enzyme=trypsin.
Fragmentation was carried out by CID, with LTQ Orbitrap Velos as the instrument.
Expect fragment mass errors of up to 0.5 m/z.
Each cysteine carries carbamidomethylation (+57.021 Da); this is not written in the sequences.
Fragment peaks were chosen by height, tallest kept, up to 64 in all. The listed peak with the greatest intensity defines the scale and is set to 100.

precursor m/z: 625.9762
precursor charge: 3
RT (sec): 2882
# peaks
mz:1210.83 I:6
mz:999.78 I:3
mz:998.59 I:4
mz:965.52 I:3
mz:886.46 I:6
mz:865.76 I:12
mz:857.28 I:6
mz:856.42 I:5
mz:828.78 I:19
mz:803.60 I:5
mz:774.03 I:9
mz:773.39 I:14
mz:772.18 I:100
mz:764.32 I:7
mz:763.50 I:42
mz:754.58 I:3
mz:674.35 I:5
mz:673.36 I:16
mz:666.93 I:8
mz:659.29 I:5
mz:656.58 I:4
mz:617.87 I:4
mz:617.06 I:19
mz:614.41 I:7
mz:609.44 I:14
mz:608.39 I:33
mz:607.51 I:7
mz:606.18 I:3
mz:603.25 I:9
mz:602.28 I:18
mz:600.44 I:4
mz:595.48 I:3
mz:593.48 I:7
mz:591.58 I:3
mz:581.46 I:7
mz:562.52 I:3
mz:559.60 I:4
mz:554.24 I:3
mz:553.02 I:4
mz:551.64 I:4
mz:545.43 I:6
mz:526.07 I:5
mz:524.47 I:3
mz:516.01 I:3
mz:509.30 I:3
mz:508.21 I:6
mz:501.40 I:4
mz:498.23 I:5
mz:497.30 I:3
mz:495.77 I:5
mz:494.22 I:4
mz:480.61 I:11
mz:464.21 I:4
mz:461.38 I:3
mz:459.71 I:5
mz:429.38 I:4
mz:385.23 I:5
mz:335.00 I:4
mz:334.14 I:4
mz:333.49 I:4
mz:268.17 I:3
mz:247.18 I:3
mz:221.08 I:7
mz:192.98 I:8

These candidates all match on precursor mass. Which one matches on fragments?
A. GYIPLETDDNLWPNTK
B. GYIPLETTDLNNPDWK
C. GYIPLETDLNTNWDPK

Choose B, GYIPLETTDLNNPDWK. b and y ions with a match: 11 for A, 15 for B and 12 for C.

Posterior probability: 99%
Matched peaks: y5 (659.29) | y6 +N (773.39) | y7 +L (886.46) | y8²⁺ +D (501.40) | y10²⁺ +TT (602.28) | y11²⁺ +E (666.93) | y14²⁺ +IPL (828.78) | b2 +GY (221.08) | b3 +I (334.14) | b6 +PLE (673.36) | b9²⁺ +TTD (495.77) | b15²⁺ (865.76) | b14-H2O²⁺ (763.50) | b15-H2O²⁺ (856.42) | y13²⁺ or b14²⁺ (772.18) | b6 13C (674.35)